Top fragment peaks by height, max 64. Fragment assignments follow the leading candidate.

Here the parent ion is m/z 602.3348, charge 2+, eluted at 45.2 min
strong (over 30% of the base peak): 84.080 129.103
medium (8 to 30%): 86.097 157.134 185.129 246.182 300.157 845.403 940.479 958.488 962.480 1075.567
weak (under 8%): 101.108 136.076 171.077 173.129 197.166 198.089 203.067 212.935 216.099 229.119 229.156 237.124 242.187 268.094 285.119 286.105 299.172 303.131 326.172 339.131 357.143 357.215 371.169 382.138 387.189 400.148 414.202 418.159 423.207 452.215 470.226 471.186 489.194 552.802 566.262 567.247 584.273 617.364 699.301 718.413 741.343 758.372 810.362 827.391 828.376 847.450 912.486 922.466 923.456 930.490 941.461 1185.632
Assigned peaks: 84.08: Imm-K-NH3; 86.10: Imm-L/I; 101.11: a1; 229.16: y2-NH3; 242.19: b2; 246.18: y2; 357.22: b3; 414.20: b8-H2O++; 423.21: b8++; 617.36: y6; 718.41: y7; 741.34: b7-NH3; 758.37: b7; 827.39: b8-H2O; 828.38: b8-NH3; 845.40: b8; 847.45: y8; 930.49: a9; 940.48: b9-H2O; 941.46: b9-NH3; 958.49: b9; 962.48: y9; 1075.57: y10
Rank 1: KLDETGNSLKV
Reliability: 99%
Could also be: none found
PTMs: none
Chemical formula: C51H90N14O19
Calculated mass: 1202.6507 Da
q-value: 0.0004
Measured neutral mass: 1202.655 Da
Residues whose order the peaks leave open: G6-N7, K10-V11

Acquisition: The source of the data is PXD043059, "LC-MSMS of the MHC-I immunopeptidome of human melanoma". Organism(s): Homo sapiens. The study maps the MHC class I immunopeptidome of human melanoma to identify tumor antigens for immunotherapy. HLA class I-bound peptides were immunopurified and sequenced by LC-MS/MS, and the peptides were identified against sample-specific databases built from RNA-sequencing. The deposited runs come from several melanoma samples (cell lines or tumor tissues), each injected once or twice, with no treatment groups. Sample details: extract: MHC class I immunoprecipitated peptides. Enzyme field: none; sample not digested. MS used: orbitrap.